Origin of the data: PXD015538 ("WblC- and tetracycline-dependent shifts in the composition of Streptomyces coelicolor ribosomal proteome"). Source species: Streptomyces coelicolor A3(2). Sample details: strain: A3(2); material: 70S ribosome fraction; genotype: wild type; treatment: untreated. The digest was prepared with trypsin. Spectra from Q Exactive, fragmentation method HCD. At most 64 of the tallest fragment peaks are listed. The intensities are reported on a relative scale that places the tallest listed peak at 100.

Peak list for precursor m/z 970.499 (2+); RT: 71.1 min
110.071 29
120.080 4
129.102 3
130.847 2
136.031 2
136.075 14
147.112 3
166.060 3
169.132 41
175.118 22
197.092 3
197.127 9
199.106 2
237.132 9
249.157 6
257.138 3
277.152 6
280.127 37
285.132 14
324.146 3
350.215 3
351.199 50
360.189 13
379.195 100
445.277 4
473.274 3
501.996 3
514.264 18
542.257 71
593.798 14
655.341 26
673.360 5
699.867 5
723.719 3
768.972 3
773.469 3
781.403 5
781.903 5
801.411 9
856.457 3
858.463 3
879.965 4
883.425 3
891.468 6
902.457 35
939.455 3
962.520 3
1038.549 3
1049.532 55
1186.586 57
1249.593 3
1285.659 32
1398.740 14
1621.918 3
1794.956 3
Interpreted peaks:
175.118 y1+
673.360 y6+
801.411 y7+
902.457 y8+
1049.532 y9+
1186.586 y10+
593.798 y10++
1285.659 y11+
1398.740 y12+
699.867 y12++
781.403 y13++
280.127 b3+
379.195 b4+
542.257 b5+
655.341 b6+
891.468 b8+
351.199 a4+
514.264 a5+
169.132 internal-PV-CO
197.127 internal-PV
237.132 internal-VH
249.157 internal-YI-CO
257.138 internal-HF-CO
277.152 internal-YI
285.132 internal-HF
350.215 internal-IVH
360.189 internal-PVY
473.274 internal-PVYI
110.071 imm H
120.080 imm F
136.075 imm Y
781.903 y13++ M+1
ID: [Gln->pyro-Glu]-QAPVYIVHFTQAQAVER
Conf.: 99%
Mods: cyclisation to pyroglutamate on the N-terminus
Elemental formula: C89H134N24O25
Calculated mass: 1938.9952 Da
Share of listed intensity explained: 91%
Backbone bonds with an ion: 10 of 16
Protein match: Helicase (SCO1152, Q9KZJ3)
Taxon: Streptomyces coelicolor
Precursor neutral mass: 1938.983 Da
Stretches of unproven order: Q1-P3, A12-E16